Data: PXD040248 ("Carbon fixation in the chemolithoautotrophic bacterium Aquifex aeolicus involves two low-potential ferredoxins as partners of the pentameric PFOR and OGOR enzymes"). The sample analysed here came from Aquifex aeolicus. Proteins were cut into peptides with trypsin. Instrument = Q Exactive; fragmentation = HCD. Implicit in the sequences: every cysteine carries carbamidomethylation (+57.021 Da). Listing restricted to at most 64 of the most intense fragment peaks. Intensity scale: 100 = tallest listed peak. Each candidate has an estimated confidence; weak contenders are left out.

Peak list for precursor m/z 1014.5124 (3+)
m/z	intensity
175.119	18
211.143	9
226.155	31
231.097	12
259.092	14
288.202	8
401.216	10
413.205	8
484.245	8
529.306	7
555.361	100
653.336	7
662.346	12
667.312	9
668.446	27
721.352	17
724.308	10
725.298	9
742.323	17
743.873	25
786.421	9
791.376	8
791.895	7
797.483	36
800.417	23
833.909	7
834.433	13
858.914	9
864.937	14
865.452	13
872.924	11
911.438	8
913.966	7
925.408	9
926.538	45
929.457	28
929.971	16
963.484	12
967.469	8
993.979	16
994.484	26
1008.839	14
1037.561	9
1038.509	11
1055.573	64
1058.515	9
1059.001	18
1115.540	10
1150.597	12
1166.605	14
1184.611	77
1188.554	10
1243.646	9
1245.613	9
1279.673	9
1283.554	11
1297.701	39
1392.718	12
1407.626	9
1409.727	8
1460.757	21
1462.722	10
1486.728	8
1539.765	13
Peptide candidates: {"EEPKEEPKPLSDTTYLEEEEIPAVIR": "99%"}
Mods: none
Bond coverage: 14 of 25
Protein: Cell division protein FtsZ (ftsZ, O66809)
Protein positions: 335-360
Taxon: Aquifex aeolicus
Precursor neutral mass: 3040.515 Da
Identified fragments: 175.12 [y1], 288.20 [y2], 555.36 [y5], 668.45 [y6], 797.48 [y7], 926.54 [y8], 1055.57 [y9], 1184.61 [y10], 1297.70 [y11], 1460.76 [y12], 1150.60 [y20++], 259.09 [b2], 484.25 [b4], 742.32 [b6], 967.47 [b8], 791.38 [b14++], 872.92 [b15++], 929.46 [b16++], 993.98 [b17++], 1058.52 [b18++], 1037.56 [y9-H2O], 1166.61 [y10-H2O], 1279.67 [y11-H2O], 724.31 [b6-H2O], 725.30 [b6-NH3], 1462.72 [b13-H2O], 231.10 [a2], 1008.84 [p-NH3+++], 211.14 [int. PL], 226.16 [int. PK], 413.21 [int. PLSD], 994.48 [b17++ isotope]